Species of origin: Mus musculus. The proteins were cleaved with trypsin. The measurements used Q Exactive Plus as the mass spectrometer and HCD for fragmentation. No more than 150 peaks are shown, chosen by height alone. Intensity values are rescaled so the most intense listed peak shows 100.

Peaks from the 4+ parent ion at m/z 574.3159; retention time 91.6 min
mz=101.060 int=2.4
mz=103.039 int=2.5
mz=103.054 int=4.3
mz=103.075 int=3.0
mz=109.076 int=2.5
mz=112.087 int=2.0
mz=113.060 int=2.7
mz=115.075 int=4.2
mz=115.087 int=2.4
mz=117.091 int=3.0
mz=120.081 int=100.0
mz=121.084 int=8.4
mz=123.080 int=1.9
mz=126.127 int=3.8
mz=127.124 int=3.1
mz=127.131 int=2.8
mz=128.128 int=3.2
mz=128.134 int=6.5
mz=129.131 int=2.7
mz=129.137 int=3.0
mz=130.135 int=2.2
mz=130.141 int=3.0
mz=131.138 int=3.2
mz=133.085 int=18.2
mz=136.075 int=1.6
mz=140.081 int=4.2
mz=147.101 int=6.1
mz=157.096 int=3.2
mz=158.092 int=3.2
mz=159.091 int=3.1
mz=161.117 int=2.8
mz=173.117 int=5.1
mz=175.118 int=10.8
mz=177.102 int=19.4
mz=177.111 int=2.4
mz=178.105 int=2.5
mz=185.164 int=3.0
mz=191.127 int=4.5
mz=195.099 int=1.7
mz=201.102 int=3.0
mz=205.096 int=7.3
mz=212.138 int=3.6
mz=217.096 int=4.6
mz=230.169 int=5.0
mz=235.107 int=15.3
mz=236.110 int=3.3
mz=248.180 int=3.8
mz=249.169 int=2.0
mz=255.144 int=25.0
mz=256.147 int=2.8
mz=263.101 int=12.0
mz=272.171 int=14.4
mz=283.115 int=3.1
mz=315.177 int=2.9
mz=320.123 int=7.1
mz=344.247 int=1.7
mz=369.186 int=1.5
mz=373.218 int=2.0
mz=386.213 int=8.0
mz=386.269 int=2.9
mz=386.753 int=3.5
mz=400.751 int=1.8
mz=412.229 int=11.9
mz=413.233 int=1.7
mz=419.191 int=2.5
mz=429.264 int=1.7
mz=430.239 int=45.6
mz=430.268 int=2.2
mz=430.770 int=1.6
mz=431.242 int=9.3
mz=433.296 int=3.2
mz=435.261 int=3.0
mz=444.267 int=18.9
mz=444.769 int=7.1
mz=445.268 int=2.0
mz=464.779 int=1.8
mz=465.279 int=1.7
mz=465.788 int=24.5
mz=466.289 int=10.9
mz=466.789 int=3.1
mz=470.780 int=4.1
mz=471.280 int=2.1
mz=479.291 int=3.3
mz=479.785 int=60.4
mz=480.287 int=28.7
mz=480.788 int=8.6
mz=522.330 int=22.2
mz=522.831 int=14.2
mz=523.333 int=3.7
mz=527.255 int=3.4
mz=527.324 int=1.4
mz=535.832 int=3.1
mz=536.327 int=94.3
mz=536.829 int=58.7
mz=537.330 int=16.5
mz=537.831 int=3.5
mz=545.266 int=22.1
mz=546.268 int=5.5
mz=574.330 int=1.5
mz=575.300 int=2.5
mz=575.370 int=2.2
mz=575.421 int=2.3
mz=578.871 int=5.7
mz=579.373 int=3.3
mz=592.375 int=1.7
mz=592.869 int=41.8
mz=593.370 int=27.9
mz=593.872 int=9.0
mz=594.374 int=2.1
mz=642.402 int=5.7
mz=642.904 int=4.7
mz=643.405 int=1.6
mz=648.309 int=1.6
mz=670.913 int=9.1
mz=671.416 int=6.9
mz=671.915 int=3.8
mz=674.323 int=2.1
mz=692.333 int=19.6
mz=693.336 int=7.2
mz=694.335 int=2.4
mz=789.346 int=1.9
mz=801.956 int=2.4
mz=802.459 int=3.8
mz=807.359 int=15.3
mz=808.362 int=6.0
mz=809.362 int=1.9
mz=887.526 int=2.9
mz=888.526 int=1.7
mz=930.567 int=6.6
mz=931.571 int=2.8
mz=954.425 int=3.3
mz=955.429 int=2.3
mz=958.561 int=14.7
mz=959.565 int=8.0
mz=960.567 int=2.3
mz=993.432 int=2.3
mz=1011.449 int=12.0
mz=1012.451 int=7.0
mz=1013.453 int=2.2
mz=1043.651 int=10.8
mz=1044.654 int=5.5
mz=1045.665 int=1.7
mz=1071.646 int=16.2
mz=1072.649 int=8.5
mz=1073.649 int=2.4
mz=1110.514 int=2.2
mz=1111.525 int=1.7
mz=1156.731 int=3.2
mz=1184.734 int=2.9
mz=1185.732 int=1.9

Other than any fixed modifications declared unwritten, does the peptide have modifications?
Yes, it is modified: a TMT 6/10/11-plex tag on the N-terminus.

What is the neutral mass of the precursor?
Multiplying (m/z − 1.00728) by 4 gives a neutral mass of 2293.234 Da.

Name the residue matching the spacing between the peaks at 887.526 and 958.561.
Gap: 71.035 | Match: alanine (A) | Residue mass: 71.037

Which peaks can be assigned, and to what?
175.118 y1 +R
272.171 y2 +P
373.218 y3 +T
430.239 y4 +G
545.266 y5 +D
692.333 y6 +F
807.359 y7 +D
954.425 y8 +F
1011.449 y9 +G
1110.514 y10 +V
386.269 b1 +[+229.1629]-R
400.751 b5++
887.526 b6 +S
444.267 b6++
958.561 b7 +A
479.785 b7++
1071.646 b8 +L
536.327 b8++
1184.734 b9 +I
592.869 b9++
642.402 b10++ +V
670.913 b11++ +G
801.956 b13++ +FD
158.092 y1-NH3
255.144 y2-NH3
412.229 y4-H2O
527.255 y5-H2O
674.323 y6-H2O
789.346 y7-H2O
993.432 y9-H2O
435.261 b6-H2O++
470.780 b7-H2O++
527.324 b8-H2O++
930.567 a7
1043.651 a8
1156.731 a9
157.096 internal-VG
177.102 internal-FG-CO
205.096 internal-FG
235.107 internal-FD-CO
263.101 internal-FD
320.123 internal-GFD
419.191 internal-VGFD
112.087 Imm-R-NH3
120.081 Imm-F
230.169 cleaved tag
126.127 reporter
127.124 reporter
127.131 reporter
128.128 reporter
128.134 reporter
129.131 reporter
129.137 reporter
130.135 reporter
130.141 reporter
131.138 reporter
121.084 Imm-F M+1
178.105 internal-FG-CO M+1
236.110 internal-FD-CO M+1
256.147 y2-NH3 M+1
413.233 y4-H2O M+1
431.242 y4 M+1
444.769 b6++ M+1
445.268 b6++ M+2
471.280 b7-H2O++ M+1
480.287 b7++ M+1
480.788 b7++ M+2
536.829 b8++ M+1
537.330 b8++ M+2
537.831 b8++ M+3
546.268 y5 M+1
593.370 b9++ M+1
593.872 b9++ M+2
594.374 b9++ M+3
642.904 b10++ M+1
643.405 b10++ M+2
671.416 b11++ M+1
671.915 b11++ M+2
693.336 y6 M+1
694.335 y6 M+2
802.459 b13++ M+1
808.362 y7 M+1
809.362 y7 M+2
888.526 b6 M+1
931.571 a7 M+1
955.429 y8 M+1
959.565 b7 M+1
960.567 b7 M+2
1012.451 y9 M+1
1013.453 y9 M+2
1044.654 a8 M+1
1045.665 a8 M+2
1072.649 b8 M+1
1073.649 b8 M+2
1111.525 y10 M+1
1185.732 b9 M+1

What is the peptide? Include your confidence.
[+229.1629]-RPFGISALIVGFDFDGTPR 99%